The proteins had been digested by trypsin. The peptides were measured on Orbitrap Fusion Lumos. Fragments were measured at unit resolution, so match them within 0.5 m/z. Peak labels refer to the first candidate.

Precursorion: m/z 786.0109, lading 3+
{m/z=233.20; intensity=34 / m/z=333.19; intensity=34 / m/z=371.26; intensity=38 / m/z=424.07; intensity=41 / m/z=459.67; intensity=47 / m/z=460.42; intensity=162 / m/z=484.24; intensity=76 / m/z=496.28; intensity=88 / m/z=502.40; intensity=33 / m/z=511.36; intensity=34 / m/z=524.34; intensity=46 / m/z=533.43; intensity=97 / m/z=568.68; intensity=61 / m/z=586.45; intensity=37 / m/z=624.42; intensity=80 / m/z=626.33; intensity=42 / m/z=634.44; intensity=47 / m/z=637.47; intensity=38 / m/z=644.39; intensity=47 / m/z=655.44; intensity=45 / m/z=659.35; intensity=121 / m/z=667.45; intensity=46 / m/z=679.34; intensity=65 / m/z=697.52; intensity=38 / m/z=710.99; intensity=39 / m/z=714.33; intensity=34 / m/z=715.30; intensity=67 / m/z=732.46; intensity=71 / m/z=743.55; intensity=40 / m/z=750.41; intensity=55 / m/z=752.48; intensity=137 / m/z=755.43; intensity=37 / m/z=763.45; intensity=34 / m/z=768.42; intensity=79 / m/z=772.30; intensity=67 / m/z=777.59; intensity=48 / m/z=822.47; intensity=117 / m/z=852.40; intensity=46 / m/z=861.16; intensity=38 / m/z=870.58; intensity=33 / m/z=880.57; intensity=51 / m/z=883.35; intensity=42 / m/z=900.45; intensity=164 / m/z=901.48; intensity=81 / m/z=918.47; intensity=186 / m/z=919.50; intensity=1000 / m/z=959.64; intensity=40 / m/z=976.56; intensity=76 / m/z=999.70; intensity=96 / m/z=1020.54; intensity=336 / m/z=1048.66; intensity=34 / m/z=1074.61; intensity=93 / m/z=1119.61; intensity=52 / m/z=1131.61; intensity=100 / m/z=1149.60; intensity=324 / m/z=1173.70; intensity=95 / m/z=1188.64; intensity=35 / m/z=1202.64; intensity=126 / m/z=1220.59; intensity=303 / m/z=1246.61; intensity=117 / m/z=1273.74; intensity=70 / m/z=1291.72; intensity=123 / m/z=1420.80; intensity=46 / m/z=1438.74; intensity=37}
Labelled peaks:
mz,ion
333.19,y3 +SAR
496.28,y4 +Y
659.35,y5 +Y
822.47,y6 +Y
919.50,y7 +P
460.42,y7++
1020.54,y8 +T
1149.60,y9 +E
1220.59,y10 +A
1291.72,y11 +A
1438.74,y12 +F
732.46,b6
918.47,b8 +GE
533.43,b9++ +F
1131.61,y9-H2O
1202.64,y10-H2O
484.24,b4-NH3
644.39,b5-NH3
714.33,b6-H2O
715.30,b6-NH3
772.30,b7-NH3
900.45,b8-H2O
Candidate sequences:
* [Carbamidomethyl]-QVDTC[Carbamidomethyl]AGEFAAETPYYYSAR	0.40
* QVD[Carbamidomethyl]TC[Carbamidomethyl]AGEFAAETPYYYSAR	0.25
Localization is not certain.